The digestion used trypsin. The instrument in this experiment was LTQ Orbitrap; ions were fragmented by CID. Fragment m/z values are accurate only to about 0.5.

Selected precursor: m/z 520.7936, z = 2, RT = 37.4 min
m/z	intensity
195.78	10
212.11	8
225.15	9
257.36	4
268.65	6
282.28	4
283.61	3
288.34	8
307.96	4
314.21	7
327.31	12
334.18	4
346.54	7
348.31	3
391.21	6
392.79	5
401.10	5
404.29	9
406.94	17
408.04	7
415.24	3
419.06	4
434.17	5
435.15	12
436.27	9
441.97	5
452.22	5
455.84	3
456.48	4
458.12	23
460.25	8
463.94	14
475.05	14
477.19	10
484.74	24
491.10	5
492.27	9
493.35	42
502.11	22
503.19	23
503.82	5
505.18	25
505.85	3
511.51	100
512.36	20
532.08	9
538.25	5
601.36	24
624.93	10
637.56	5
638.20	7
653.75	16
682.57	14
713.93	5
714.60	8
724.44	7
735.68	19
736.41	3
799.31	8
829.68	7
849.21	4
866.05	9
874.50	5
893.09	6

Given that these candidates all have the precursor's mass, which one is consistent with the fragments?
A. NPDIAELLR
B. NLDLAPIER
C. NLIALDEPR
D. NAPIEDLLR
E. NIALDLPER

Answer: A (NPDIAELLR). In terms of matched b and y ions, the counts are 11 for A, 5 for B, 4 for C, 5 for D and 5 for E.

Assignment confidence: 99%
Ions assigned: 212.11 [b2], 288.34 [y2], 327.31 [b3], 463.94 [y8++], 493.35 [b5-H2O], 601.36 [y5], 714.60 [y6], 736.41 [b7-NH3], 829.68 [y7]